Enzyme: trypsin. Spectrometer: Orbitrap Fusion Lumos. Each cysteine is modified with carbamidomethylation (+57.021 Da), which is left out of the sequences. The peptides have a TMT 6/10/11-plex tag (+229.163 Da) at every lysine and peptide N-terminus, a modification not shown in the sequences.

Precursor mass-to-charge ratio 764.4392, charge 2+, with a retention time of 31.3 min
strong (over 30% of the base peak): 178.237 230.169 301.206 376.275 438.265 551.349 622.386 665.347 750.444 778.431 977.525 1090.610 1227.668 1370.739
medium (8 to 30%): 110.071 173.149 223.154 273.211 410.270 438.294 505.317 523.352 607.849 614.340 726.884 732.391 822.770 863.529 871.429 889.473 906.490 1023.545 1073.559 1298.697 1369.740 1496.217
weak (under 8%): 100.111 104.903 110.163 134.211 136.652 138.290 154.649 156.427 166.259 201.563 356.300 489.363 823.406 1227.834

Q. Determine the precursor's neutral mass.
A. 1526.864 Da, calculated as (m/z − 1.00728) × 2.

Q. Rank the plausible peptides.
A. AHIAQLCEK - 99%

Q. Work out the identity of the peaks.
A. 110.071 is immonium H, 230.169 is tag ion, 273.211 is a1+, 301.206 is b1+, 376.275 is y1+, 410.270 is a2+, 438.265 is b2+, 505.317 is y2+, 523.352 is a3+, 551.349 is b3+, 614.340 is y8++, 622.386 is b4+, 665.347 is y3+, 750.444 is b5+, 778.431 is y4+, 863.529 is b6+, 906.490 is y5+, 977.525 is y6+, 1090.610 is y7+, 1227.668 is y8+

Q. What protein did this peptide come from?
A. Clathrin heavy chain (CLTCL1, A0ABI8A1B6), residues 611 to 619; it is shared, with other genes numbering 1.

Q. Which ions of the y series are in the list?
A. y1, y2, y3, y4, y5, y6, y7 and y8.

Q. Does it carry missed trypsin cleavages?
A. No, none.